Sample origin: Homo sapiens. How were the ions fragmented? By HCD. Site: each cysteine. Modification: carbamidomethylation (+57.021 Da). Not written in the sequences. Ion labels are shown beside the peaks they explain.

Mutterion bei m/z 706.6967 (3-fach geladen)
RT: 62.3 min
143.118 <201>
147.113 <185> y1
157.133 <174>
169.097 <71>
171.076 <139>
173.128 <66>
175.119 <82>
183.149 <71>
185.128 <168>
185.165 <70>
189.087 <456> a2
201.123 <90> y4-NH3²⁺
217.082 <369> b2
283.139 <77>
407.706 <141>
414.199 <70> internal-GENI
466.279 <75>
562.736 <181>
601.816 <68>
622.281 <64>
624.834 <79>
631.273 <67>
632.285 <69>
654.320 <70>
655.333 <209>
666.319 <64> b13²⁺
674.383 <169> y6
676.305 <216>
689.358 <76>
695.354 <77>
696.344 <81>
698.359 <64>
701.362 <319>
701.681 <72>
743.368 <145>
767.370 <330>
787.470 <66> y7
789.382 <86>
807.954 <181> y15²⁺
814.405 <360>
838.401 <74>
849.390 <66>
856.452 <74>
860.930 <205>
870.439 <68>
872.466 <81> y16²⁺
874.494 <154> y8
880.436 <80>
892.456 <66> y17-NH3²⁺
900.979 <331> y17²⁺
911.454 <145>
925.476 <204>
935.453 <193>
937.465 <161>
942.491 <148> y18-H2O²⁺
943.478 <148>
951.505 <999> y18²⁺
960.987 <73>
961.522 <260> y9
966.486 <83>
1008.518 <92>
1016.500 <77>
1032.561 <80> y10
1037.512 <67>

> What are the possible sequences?
* SETGENIRQAASSLQQASLK (99%)